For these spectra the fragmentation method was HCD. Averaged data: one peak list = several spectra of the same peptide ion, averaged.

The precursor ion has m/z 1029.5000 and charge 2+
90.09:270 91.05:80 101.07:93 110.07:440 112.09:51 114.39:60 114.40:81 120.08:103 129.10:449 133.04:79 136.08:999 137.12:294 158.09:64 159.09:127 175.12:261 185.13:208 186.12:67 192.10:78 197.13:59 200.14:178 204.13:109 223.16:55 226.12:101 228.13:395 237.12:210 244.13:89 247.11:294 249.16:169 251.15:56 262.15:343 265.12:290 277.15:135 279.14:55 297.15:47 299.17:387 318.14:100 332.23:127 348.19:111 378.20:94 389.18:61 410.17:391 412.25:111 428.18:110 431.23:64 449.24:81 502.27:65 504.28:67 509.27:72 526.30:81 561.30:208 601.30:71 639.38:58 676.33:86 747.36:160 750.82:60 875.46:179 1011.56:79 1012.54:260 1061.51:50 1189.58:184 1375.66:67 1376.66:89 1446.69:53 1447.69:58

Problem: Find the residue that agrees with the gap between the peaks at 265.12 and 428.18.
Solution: The gap is 163.06, which matches tyrosine (Y), residue mass 163.06.

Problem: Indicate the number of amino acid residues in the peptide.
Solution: The peptide is 20 residues long.

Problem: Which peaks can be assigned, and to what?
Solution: y_2 +GK 204.13; y_3 +K 332.23; y_5 +GD 504.28; y_6 +G 561.30; y_7 +D 676.33; y_8 +A 747.36; y_9 +K 875.46; y_11 +AD 1061.51; y_13 +GA 1189.58; y_14 +W 1375.66; y_15 +A 1446.69; b_2 +YT 265.12; b_3 +Y 428.18; y_1-H2O 129.10; y_2-H2O 186.12; b_2-H2O 247.11; b_3-H2O 410.17; a_2 237.12; internal-YLA 348.19; internal-TYL 378.20; internal-TYLA 449.24; imm Y 136.08; imm W 159.09; y_14 isotope 1376.66; y_15 isotope 1447.69

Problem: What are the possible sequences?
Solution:
1) YTYLAAWGAADKADGGDKGK	confident

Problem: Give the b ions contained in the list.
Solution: b2 and b3.

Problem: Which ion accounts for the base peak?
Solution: That peak, m/z 136.08, is imm Y: the immonium ion of tyrosine.